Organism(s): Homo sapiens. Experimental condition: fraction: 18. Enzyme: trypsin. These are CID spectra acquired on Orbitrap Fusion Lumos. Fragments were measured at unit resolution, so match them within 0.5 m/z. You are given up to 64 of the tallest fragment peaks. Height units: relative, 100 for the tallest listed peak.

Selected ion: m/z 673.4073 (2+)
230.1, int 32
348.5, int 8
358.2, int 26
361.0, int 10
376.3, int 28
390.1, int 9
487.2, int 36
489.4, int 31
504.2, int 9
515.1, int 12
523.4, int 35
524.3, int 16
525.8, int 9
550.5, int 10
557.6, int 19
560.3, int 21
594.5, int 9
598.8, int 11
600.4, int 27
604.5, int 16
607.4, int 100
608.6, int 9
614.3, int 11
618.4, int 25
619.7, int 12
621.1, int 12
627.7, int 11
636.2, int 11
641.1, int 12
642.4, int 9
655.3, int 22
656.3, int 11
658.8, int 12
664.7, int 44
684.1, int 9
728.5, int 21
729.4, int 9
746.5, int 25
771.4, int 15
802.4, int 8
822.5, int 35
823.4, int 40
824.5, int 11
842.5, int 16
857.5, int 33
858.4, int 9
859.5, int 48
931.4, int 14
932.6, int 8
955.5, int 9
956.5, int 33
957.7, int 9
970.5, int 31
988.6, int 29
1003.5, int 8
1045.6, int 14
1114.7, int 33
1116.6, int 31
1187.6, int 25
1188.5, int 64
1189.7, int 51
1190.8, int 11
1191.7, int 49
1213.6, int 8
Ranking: {"(tmt)-QEIQELK(tmt)": "almost certain, 99%"}
Modified residues: a TMT 6/10/11-plex tag on the N-terminus and a TMT 6/10/11-plex tag on K7
Molecular formula: C54[13C]8H106N12[15N]2O18
Mass error: -1.3 ppm
Intensity explained: 31%
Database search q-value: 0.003
Precursor neutral mass: 1344.800 Da
Matched peaks: b1 358.2; y1 376.3; b2 487.2; y2 489.4; b3 or y3-H2O 600.4; y3 618.4; parent-H2O++ 664.7; b4 or y4-H2O 728.5; y4 746.5; y5-NH3 842.5; b5 857.5; b5 isotope 858.4; y5 859.5; b6 970.5; y6 988.6